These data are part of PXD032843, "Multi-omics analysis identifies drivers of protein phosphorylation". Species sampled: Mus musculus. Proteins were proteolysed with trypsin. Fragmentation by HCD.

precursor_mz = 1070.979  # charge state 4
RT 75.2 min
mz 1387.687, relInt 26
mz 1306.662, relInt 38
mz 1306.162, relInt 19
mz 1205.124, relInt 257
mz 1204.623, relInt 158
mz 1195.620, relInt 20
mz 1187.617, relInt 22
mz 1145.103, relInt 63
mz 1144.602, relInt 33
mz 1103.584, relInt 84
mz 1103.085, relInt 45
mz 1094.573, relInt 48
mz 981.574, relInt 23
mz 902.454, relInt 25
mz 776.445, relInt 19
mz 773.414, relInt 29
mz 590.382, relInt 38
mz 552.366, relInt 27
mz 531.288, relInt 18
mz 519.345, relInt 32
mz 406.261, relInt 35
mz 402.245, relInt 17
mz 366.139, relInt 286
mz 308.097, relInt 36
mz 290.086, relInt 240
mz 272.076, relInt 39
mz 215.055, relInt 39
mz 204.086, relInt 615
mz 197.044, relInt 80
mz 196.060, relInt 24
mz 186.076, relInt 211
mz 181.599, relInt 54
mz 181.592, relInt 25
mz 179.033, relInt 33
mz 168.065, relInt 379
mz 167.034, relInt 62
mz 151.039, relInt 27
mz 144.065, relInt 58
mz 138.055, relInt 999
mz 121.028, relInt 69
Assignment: (tmtpro)-TLAGEN(HexNAc4Hex4NeuGc2)QTALEIEELNR with an M+1 precursor
Chance of being right: 90%
Modified residues: a TMTpro tag on the N-terminus and an N-glycan of composition HexNAc4Hex4NeuGc2 on N6
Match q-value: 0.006
From protein: Laminin subunit gamma-1 (Lamc1, P02468)
Location: 1216-1232
Organism: Mus musculus
Stretches of unproven order: G4-E5, N6-Q7, T8-L10, I12-E13, L15-R17
Fragment ions: 138.06 = ox HexNAc fragment; 204.09 = ox HexNAc; 168.07 = ox HexNAc-2H2O; 366.14 = ox HexHexNAc; 1205.12 = Y1(2+)+i; 290.09 = ox NeuGc-H2O; 186.08 = ox HexNAc-H2O; 1204.62 = Y1(2+); 1103.58 = Y0(2+)+i; 144.07 = ox HexNAc fragment; 1103.09 = Y0(2+); 1306.66 = Y2(2+)+i; 590.38 = b3; 308.10 = ox NeuGc; 406.26 = b1; 519.35 = b2; 773.41 = y6; 902.45 = y7; 1187.62 = y10; 776.45 = b5; 1306.16 = Y2(2+); 531.29 = y4; 402.25 = y3